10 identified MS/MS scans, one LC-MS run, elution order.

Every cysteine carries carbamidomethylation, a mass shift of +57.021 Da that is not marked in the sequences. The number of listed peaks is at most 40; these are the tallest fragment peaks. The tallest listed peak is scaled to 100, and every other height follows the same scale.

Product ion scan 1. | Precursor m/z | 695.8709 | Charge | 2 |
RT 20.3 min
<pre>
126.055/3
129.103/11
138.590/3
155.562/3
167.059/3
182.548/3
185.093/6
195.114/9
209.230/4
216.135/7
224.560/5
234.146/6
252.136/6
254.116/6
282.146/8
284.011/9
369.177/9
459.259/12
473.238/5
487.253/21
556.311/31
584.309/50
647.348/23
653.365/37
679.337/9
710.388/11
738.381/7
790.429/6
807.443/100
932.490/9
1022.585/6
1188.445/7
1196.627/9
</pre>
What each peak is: 234.146 = y2, 459.259 = y4, 556.311 = y5, 653.365 = y6, 710.388 = y7, 807.443 = y8, 1196.627 = y12, 647.348 = y13++, 195.114 = b2, 282.146 = b3, 369.177 = b4, 584.309 = b6, 738.381 = b8, 932.490 = b10, 129.103 = y1-H2O, 216.135 = y2-H2O, 185.093 = internal-PS, 252.136 = internal-PGP, 487.253 = internal-PSSSK
First choice: PPSSSKPGPPPQSK [near certain, 99%]
From protein: Serine/threonine-protein kinase PAK 6 (PAK6, Q9NQU5)
Stretches of unproven order: S5-K6, P11-Q12, S13-K14

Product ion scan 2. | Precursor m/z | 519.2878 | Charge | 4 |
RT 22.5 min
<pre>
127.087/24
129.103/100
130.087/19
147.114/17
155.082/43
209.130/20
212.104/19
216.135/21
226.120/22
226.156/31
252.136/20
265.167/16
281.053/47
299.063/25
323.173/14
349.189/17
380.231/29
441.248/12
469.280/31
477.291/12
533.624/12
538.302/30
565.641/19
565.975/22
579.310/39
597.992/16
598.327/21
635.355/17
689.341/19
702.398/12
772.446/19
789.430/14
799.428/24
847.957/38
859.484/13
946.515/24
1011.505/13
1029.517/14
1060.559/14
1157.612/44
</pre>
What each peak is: 147.114 = y1, 469.280 = y4, 209.130 = y5+++, 772.446 = y6, 859.484 = y7, 946.515 = y8, 1060.559 = y9, 1157.612 = y10, 579.310 = y10++, 799.428 = y14++, 847.957 = y15++, 565.641 = y15+++, 597.992 = y16+++, 226.156 = b2, 380.231 = b4, 702.398 = b7, 789.430 = b8, 129.103 = y1-H2O, 130.087 = y1-NH3, 265.167 = b3-H2O, 127.087 = internal-PG-CO, 155.082 = internal-PG, 212.104 = internal-PN, 216.135 = internal-SK, 226.120 = internal-PQ, 252.136 = internal-PGP, 323.173 = internal-PPQ, 349.189 = internal-PGPP, 441.248 = internal-PQSK, 538.302 = internal-PPQSK, 635.355 = internal-PPPQSK, 689.341 = internal-PNSSFR, 565.975 = y15+++ isotope, 598.327 = y16+++ isotope
First choice: KPGPPPQSKPNSSFRPPQK [near certain, 99%]
From protein: Serine/threonine-protein kinase PAK 6 (PAK6, Q9NQU5)
Stretches of unproven order: K1-P2, P6-Q7, P16-Q18

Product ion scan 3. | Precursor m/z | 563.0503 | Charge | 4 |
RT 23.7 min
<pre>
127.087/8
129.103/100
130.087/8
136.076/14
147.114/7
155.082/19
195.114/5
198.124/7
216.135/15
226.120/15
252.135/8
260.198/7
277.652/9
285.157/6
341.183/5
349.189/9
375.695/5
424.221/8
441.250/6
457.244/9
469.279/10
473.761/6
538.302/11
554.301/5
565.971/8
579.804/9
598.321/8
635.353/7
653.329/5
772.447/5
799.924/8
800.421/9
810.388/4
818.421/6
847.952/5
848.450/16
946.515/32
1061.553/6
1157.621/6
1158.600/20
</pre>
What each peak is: 147.114 = y1, 469.279 = y4, 772.447 = y6, 946.515 = y8, 473.761 = y8++, 1061.553 = y9, 1158.600 = y10, 579.804 = y10++, 799.924 = y14++, 848.450 = y15++, 565.971 = y15+++, 598.321 = y16+++, 457.244 = b5, 554.301 = b6, 277.652 = b6++, 129.103 = y1-H2O, 130.087 = y1-NH3, 285.157 = b3-H2O, 252.135 = internal-PGP, 341.183 = internal-KPN(deam), 349.189 = internal-PGPP, 441.250 = internal-PQSK, 538.302 = internal-PPQSK, 635.353 = internal-PPPQSK, 653.329 = internal-PQSKPN(deam), 800.421 = y14++ isotope
First choice: SSKPGPPPQSKPN(deam)SSFRPPQK [very likely, 90%]
From protein: Serine/threonine-protein kinase PAK 6 (PAK6, Q9NQU5)
Stretches of unproven order: S1-G5, P8-K11, F16-R17, P18-Q20

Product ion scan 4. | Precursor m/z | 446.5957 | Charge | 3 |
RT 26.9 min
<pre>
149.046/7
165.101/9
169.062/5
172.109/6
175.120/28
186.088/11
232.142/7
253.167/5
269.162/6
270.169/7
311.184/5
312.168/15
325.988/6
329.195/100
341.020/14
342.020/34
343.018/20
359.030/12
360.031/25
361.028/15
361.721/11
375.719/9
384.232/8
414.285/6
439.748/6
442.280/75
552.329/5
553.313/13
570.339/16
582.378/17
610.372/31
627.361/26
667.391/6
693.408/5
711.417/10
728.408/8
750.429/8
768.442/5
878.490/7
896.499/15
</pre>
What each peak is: 175.120 = y1, 232.142 = y2, 329.195 = y3, 165.101 = y3++, 570.339 = y5, 627.361 = y6, 728.408 = y7, 442.280 = b4, 270.169 = b5++, 610.372 = b6, 711.417 = b7, 768.442 = b8, 896.499 = b9, 311.184 = y3-H2O, 312.168 = y3-NH3, 553.313 = y5-NH3, 253.167 = b2-NH3, 693.408 = b7-H2O, 750.429 = b8-H2O, 375.719 = b8-H2O++, 878.490 = b9-H2O, 439.748 = b9-H2O++, 414.285 = a4, 582.378 = a6, 186.088 = internal-GQ
First choice: LRTAPATGQLPGR [near certain, 99%]
From protein: Serine/threonine-protein kinase PAK 6 (PAK6, Q9NQU5)
Stretches of unproven order: L1-A4

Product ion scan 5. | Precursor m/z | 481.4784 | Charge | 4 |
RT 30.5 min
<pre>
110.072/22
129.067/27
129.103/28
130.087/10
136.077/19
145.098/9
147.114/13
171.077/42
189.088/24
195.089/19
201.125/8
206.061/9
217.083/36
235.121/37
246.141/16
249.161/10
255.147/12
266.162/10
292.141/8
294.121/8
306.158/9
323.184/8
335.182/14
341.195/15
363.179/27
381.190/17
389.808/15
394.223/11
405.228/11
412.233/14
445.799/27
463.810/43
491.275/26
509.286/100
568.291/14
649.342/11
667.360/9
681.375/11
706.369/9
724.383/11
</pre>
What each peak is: 147.114 = y1, 341.195 = y3, 412.233 = y4, 509.286 = y5, 255.147 = y5++, 667.360 = y7, 724.383 = y8, 129.103 = y1-H2O, 130.087 = y1-NH3, 266.162 = y2-H2O, 323.184 = y3-H2O, 394.223 = y4-H2O, 649.342 = y7-H2O, 706.369 = y8-H2O, 292.141 = internal-PHG, 363.179 = internal-PAGH, 405.228 = internal-PHGL, 568.291 = internal-PHGLY, 681.375 = internal-PHGLYL, 110.072 = imm(H), 136.077 = imm(Y)
First choice: (ac)-DPHGLYLSCNGGTPAGHK [very likely, 90%]
From protein: Serine/threonine-protein kinase PAK 6 (PAK6, Q9NQU5)
Stretches of unproven order: D1-N10, G12-T13, G16-H17

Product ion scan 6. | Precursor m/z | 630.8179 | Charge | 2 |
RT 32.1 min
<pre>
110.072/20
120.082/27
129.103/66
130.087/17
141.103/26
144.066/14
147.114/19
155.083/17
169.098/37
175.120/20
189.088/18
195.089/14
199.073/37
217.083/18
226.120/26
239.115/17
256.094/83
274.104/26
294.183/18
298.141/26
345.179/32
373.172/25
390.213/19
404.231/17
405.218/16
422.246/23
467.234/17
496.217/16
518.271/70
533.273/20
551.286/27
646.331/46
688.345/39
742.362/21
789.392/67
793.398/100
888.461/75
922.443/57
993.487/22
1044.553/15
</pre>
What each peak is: 147.114 = y1, 294.183 = y2, 422.246 = y3, 551.286 = y4, 688.345 = y5, 789.392 = y6, 888.461 = y7, 1044.553 = y9, 217.083 = b2, 274.104 = b3, 373.172 = b4, 129.103 = y1-H2O, 130.087 = y1-NH3, 404.231 = y3-H2O, 405.218 = y3-NH3, 533.273 = y4-H2O, 199.073 = b2-H2O, 256.094 = b3-H2O, 189.088 = a2, 345.179 = a4, 239.115 = internal-TH, 496.217 = internal-THEQ, 110.072 = imm(H), 120.082 = imm(F)
First choice: DTGVVTHEQFK [near certain, 99%]
From protein: Serine/threonine-protein kinase PAK 6 (PAK6, Q9NQU5)
Stretches of unproven order: D1-T2
Likely co-fragmented peptide: LGPAEFQGASQR, charge 2, m/z 630.82; its peaks: 175.120 = y1, 390.213 = y3, 518.271 = y5, 646.331 = y6, 793.398 = y7, 922.443 = y8, 993.487 = y9

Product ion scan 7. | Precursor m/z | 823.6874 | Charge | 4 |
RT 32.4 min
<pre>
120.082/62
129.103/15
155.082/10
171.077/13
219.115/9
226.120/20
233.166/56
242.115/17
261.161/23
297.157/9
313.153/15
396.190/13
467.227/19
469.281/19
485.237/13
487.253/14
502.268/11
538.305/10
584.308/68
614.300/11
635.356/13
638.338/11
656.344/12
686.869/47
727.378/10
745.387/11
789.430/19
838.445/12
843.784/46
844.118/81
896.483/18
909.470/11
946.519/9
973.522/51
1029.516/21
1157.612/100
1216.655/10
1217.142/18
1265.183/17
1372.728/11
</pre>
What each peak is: 469.281 = y4, 946.519 = y8, 1157.612 = y10, 1372.728 = y12, 686.869 = y12++, 973.522 = y18++, 1216.655 = y23++, 1265.183 = y24++, 843.784 = y24+++, 261.161 = b2, 896.483 = b19++, 1217.142 = b25++, 129.103 = y1-H2O, 502.268 = b5-H2O, 745.387 = b8-H2O, 233.166 = a2, 155.082 = internal-PG, 226.120 = internal-PQ, 313.153 = internal-PQS, 487.253 = internal-PSSSK, 538.305 = internal-PPQSK, 584.308 = internal-PPSSSK, 635.356 = internal-PPPQSK, 120.082 = imm(F), 844.118 = y24+++ isotope
First choice: FLSTAATAPPSSSKPGPPPQSKPNSSFRPPQK [very likely, 90%]
From protein: Serine/threonine-protein kinase PAK 6 (PAK6, Q9NQU5)
Stretches of unproven order: F1-L2, S3-A8, P10-K14, P15-P19, S21-K22, P23-N24, S26-R28, P29-K32

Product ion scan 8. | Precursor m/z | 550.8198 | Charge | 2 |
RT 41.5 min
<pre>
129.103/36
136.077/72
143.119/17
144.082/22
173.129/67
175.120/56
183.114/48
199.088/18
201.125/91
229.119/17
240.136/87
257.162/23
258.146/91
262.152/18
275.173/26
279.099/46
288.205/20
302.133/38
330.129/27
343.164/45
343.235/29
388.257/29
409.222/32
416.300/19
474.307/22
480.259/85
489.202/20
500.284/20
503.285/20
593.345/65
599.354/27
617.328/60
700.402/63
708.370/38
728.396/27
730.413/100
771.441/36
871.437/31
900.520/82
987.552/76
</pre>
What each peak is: 275.173 = y2, 388.257 = y3, 503.285 = y4, 617.328 = y5, 730.413 = y6, 900.520 = y8, 987.552 = y9, 201.125 = b2, 258.146 = b3, 129.103 = y1-H2O, 257.162 = y2-H2O, 183.114 = b2-H2O, 240.136 = b3-H2O, 173.129 = a2, 229.119 = internal-DI, 343.164 = internal-LND
First choice: ISGLLNDIQK [near certain, 99%]
From protein: Serine/threonine-protein kinase PAK 6 (PAK6, Q9NQU5)
Stretches of unproven order: Q9-K10

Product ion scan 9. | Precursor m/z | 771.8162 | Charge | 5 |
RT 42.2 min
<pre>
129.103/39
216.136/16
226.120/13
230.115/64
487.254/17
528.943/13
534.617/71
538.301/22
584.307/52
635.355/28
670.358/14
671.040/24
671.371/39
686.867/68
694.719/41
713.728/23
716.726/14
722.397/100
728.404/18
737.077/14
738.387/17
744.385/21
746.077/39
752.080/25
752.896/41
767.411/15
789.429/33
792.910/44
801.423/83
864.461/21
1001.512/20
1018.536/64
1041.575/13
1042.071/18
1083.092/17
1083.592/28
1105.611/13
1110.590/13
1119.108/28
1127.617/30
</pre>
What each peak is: 230.115 = y2, 670.358 = y6, 767.411 = y7, 864.461 = y8, 1018.536 = y10, 752.896 = y15++, 801.423 = y16++, 534.617 = y16+++, 671.040 = b17+++, 1041.575 = b18++, 694.719 = b18+++, 728.404 = b19+++, 1127.617 = b20++, 752.080 = b20+++, 1001.512 = y10-NH3, 744.385 = y15-NH3++, 792.910 = y16-NH3++, 1083.092 = b19-H2O++, 1083.592 = b19-NH3++, 1119.108 = b20-NH3++, 216.136 = internal-SK, 226.120 = internal-PQ, 487.254 = internal-PSSSK, 538.301 = internal-PPQSK, 584.307 = internal-PPSSSK, 635.355 = internal-PPPQSK, 671.371 = b17+++ isotope, 1042.071 = b18++ isotope
First choice: ESSLKRRLFRSMFLSTAATAPPSSSKPGPPPQSKPN [very likely, 90%]
From protein: Serine/threonine-protein kinase PAK 6 (PAK6, Q9NQU5)
Stretches of unproven order: E1-A17, P22-K26, P27-G28, P31-K34, P35-N36

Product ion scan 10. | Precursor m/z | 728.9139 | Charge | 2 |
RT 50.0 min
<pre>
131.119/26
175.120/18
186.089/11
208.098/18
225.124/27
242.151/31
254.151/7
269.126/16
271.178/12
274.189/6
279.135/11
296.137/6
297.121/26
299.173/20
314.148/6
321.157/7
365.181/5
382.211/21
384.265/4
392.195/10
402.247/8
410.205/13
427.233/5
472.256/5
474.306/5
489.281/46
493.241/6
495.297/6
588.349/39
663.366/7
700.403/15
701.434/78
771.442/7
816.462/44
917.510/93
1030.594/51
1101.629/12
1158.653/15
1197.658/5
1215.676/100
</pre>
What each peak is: 175.120 = y1, 274.189 = y2, 402.247 = y3, 489.281 = y4, 588.349 = y5, 701.434 = y6, 816.462 = y7, 917.510 = y8, 1030.594 = y9, 1101.629 = y10, 1158.653 = y11, 1215.676 = y12, 242.151 = b2, 299.173 = b3, 427.233 = b5, 472.256 = y4-NH3, 1197.658 = y12-H2O, 663.366 = y13-H2O++, 225.124 = b2-NH3, 410.205 = b5-NH3, 271.178 = a3, 186.089 = internal-QG, 314.148 = internal-QGGA
First choice: LQGGALTDIVSQVR [near certain, 99%]
From protein: Serine/threonine-protein kinase PAK 6 (PAK6, Q9NQU5)
Stretches of unproven order: L1-Q2

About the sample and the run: Taxon: Homo sapiens. MS2 fragmentation method: HCD.